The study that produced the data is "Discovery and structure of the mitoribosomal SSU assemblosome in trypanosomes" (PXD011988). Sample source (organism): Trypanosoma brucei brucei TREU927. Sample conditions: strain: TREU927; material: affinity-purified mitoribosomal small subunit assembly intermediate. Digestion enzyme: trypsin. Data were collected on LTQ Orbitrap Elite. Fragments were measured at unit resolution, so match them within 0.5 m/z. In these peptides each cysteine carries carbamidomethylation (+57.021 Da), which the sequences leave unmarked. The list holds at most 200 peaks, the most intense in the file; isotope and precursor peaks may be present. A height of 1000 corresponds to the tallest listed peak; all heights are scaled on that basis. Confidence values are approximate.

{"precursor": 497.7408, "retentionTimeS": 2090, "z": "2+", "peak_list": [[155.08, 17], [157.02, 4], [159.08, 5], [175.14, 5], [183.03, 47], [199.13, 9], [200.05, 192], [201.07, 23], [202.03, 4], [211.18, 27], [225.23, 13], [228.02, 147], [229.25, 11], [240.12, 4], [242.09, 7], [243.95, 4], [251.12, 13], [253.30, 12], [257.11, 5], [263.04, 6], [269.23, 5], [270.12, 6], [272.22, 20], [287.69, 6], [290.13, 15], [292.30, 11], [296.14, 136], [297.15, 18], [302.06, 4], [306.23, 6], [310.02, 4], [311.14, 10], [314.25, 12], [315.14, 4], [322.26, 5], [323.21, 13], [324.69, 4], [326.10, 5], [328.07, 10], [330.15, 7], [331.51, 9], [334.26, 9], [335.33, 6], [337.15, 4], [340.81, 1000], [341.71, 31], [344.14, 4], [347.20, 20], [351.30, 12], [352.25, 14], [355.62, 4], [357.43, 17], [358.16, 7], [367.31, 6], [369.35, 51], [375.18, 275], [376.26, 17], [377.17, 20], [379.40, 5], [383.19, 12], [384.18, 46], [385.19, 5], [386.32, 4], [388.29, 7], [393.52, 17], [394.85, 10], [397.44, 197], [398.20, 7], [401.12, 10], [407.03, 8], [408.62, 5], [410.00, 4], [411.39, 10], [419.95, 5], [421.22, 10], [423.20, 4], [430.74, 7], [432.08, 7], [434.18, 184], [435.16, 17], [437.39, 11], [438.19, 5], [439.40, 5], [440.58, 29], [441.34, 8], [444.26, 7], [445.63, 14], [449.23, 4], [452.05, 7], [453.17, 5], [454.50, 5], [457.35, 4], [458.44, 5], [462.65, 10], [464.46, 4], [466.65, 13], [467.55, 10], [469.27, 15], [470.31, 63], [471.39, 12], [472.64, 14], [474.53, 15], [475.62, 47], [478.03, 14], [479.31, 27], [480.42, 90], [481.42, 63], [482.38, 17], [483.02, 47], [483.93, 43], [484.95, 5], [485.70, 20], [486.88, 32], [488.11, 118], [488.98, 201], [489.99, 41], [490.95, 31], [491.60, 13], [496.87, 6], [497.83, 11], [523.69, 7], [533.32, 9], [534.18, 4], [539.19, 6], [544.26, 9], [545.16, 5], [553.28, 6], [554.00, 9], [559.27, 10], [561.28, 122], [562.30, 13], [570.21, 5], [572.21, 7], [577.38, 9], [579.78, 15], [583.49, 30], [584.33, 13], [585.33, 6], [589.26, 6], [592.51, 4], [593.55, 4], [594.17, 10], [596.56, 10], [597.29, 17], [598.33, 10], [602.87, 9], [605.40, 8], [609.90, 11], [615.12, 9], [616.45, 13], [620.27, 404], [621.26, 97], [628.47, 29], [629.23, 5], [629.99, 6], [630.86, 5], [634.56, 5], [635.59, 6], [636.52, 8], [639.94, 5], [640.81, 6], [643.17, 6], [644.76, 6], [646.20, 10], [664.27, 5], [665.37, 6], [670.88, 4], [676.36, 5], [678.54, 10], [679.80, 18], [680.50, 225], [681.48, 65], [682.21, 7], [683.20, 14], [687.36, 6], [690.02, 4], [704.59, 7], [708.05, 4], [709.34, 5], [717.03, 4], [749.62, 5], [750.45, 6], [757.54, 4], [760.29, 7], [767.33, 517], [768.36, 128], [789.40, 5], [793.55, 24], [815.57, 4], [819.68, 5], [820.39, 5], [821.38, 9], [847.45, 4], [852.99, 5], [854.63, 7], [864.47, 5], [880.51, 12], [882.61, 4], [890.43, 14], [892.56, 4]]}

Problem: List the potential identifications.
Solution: NLFWGSDR
Posterior probability: 0.99

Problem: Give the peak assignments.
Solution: y6 at 767.33 | y5 at 620.27 | b3 at 375.18 | parent-H2O^2+ at 488.98 | a2 at 200.05 | y4 at 434.18 | b2 at 228.02 | y6 isotope at 768.36 | b4 at 561.28 | y5 isotope at 621.26 | y6^2+ at 384.18 | b2-NH3 at 211.18 | a3 at 347.20 | y3 at 377.17 | b3 isotope at 376.26 | y4 isotope at 435.16 | b4 isotope at 562.30

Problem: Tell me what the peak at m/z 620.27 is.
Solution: Ion y5 is the peak at m/z 620.27: the last 5 residues (WGSDR), charge 1+.

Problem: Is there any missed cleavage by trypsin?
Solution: Missed cleavages: none.

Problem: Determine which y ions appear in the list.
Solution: y3, y4, y5 and y6.